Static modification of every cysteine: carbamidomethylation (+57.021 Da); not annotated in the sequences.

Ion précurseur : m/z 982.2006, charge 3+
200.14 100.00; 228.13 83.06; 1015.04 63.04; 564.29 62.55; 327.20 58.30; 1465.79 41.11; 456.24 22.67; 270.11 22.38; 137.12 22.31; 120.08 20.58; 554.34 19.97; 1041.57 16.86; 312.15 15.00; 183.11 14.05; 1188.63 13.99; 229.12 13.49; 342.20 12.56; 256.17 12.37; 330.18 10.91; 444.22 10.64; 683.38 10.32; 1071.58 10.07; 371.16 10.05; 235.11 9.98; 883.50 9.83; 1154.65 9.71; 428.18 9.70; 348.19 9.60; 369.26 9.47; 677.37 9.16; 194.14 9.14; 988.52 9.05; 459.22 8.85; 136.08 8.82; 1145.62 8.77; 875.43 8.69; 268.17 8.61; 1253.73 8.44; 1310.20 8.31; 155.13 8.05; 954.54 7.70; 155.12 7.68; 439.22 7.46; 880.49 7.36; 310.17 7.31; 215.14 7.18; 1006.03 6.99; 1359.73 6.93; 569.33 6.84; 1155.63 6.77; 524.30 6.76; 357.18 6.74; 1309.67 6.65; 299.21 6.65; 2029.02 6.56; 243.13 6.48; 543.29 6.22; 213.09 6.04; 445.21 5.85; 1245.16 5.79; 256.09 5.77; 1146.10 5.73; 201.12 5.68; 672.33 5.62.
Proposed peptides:
* NLVELSFLPGDTGK(+8)PDVLSASLEGQLTK(+8)	0.99
Calculated mass: 2943.5776 Da; Matched intensity: 85%; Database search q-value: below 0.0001; Protein: Protein RRP5 homolog (PDCD11, Q14690); Stretches of unproven order: N1-L2, S6-F7, P9-D11, T12-K14, P15-D16, S21-L22, G24-Q25
Peak assignments:
imm F 120.08
y1-H2O 137.12
y1 155.13
int(LS-H2O) 183.11
int(GK(+8)) 194.14
a2 200.14
int(LS) 201.12
int(PD) 213.09
int(LT) 215.14
b2 228.13
int(VE) 229.12
int(SF) 235.11
int(EL) 243.13
y2 256.17
int(LPG) 268.17
int(PGD) 270.11
a3 299.21
b3-NH3 310.17
int(PDV) 312.15
b3 327.20
int(LSF-H2O) 330.18
int(LVE) 342.20
int(LSF) 348.19
y3 369.26
int(PGDT) 371.16
int(PGDTG) 428.18
b4-NH3 439.22
b4 456.24
y5 554.34
int(PGDTGK(+8)) 564.29
b5 569.33
y6 683.38
y17²⁺ 880.49
y8 883.50
y9 954.54
y20-H2O²⁺ 1006.03
y20²⁺ 1015.04
y10 1041.57
y21²⁺ 1071.58
y11 1154.65
y23²⁺ 1188.63
y24²⁺ 1245.16
y12 1253.73
y14 1465.79

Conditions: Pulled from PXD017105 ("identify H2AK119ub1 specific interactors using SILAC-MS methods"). The origin of the sample is Homo sapiens. Sample conditions: strain: HEK293T; material: nuclear extract pull-down; extract: mononucleosome pull-down, in-gel digest; bait: H2AK119ub1 mononucleosome and unmodified H2A mononucleosome mixed. Proteins were proteolysed with trypsin. Instrument = Q Exactive; fragmentation = HCD.